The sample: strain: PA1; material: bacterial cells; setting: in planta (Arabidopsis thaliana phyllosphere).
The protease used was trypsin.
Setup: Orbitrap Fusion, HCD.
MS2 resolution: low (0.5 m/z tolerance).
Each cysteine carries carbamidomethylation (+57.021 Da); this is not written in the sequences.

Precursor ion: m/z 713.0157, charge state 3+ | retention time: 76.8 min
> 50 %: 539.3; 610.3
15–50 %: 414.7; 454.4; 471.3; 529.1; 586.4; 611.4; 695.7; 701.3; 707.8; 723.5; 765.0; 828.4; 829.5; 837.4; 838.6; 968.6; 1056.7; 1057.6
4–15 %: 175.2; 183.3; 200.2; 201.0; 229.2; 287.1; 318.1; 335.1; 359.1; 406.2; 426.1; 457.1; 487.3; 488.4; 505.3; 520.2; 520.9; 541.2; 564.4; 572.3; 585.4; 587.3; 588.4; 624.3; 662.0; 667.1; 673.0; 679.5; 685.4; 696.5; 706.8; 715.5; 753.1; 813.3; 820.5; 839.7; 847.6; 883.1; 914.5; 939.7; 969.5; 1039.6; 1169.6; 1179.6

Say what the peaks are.
y5 at 610.3 | y4 at 539.3 | b9++ at 529.1 | y7 at 837.4 | b8++ at 471.3 | b9 at 1056.7 | b5 at 586.4 | b7 at 828.4 | y5 M+1 at 611.4 | y8 at 968.6 | b9 M+1 at 1057.6 | b7++ at 414.7 | y6 at 723.5 | b5 M+1 at 587.3 | b10++ at 585.4 | b4 at 487.3 | b10 at 1169.6 | y8 M+1 at 969.5 | y9++ at 541.2 | y2-NH3 at 318.1 | y1 at 175.2 | y10-NH3 at 1179.6 | y2 at 335.1

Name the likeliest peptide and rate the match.
1) NRTDVQNIDLMNLAGFCR (99%)